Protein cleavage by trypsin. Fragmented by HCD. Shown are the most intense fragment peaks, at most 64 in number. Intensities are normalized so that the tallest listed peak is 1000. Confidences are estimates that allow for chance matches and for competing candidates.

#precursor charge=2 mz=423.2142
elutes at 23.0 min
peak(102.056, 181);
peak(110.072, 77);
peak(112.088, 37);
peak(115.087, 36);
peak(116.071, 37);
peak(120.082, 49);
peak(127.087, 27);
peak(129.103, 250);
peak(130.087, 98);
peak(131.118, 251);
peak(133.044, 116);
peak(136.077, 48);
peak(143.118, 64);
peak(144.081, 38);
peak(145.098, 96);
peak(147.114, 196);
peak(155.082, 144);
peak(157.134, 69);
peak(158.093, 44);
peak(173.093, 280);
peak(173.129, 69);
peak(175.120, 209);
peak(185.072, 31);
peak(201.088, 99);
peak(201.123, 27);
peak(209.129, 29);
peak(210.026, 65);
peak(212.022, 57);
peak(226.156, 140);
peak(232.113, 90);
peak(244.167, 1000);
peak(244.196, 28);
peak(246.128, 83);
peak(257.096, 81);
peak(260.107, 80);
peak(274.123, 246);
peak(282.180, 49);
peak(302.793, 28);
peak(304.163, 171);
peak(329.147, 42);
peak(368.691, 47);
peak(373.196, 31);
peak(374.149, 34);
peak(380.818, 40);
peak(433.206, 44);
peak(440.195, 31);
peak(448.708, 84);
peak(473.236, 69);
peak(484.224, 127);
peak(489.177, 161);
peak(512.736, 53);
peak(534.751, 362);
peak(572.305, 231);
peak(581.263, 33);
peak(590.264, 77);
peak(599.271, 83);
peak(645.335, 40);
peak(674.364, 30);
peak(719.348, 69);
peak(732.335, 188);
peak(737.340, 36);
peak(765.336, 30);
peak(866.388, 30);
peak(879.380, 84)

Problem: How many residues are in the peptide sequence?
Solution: 7 amino acid residues.

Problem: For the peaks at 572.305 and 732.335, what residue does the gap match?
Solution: The spacing of 160.030 matches cysteine (C) with carbamidomethylation, whose residue mass is 160.031.

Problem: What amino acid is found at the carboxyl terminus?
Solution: Lysine, symbol K.

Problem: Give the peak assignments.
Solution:
| m/z | ion |
|---|---|
| 129.103 | y1-H2O |
| 130.087 | y1-NH3 |
| 133.044 | imm C(cam) |
| 147.114 | y1 |
| 226.156 | y2-H2O |
| 244.167 | y2 |
| 246.128 | a2 |
| 274.123 | b2 |
| 329.147 | int(VND) |
| 373.196 | b3 |
| 374.149 | int(C(+57.02)VN) |
| 473.236 | y4 |
| 489.177 | int(C(+57.02)VND) |
| 572.305 | y5 |
| 732.335 | y6 |

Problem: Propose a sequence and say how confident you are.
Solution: LC(+57.02)VNDPK - almost certain, 99%

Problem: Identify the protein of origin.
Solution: Plexin-A1 (Plxna1, P70206, Mus musculus), residues 283 to 289; the same sequence is also encoded elsewhere (other genes: 1).

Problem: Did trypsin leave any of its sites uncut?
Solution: It has none.

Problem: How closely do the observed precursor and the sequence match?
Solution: The calculated value is m/z 423.2129, and the resulting error is +3.0 ppm.